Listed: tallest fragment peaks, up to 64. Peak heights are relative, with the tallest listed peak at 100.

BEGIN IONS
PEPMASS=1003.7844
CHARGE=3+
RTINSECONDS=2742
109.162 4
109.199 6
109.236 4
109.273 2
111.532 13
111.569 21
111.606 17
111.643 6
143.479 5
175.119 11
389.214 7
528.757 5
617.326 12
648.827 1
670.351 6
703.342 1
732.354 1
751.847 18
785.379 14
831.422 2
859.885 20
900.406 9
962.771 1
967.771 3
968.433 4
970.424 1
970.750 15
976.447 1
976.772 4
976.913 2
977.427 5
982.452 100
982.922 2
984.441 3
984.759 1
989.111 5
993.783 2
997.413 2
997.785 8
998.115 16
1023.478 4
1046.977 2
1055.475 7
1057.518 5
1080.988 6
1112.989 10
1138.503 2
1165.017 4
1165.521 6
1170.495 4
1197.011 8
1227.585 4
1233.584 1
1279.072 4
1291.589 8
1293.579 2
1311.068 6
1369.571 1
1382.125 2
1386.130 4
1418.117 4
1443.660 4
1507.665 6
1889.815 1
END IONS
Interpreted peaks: 175.119: y1, 389.214: y3, 617.326: y5, 732.354: y6, 831.422: y7, 1057.518: y9, 1291.589: y11, 1507.665: y13, 977.427: y17^2, 1055.475: y18^2, 1112.989: y19^2, 1170.495: y20^2, 670.351: b6, 785.379: b7, 900.406: b8, 528.757: b9^2, 751.847: b13^2, 859.885: b15^2, 976.913: b17^2, 1197.011: b21^2, 1311.068: b23^2, 1418.117: b25^2, 1227.585: y11-CH4SO, 1443.660: y13-CH4SO, 1023.478: y18-CH4SO^2, 1080.988: y19-CH4SO^2, 1138.503: y20-CH4SO^2, 982.452: p-CH4SO^3, 997.785: p-H2O^3, 998.115: p-NH3^3
Candidates, best first:
* [+26.0157]-RALTSDDDRPYADTDSM[+15.9949]PEVDLDVDR	25%
Measured neutral mass: 3008.331 Da

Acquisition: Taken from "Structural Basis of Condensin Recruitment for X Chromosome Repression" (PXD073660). Biological source: Caenorhabditis elegans. Experimental condition: treatment: BS3 cross-linking; dose: 0.5 mM BS3; extract: in-gel trypsin digest of cross-linked bands. Protein digestion was performed with trypsin. The measurements were made on Orbitrap Ascend.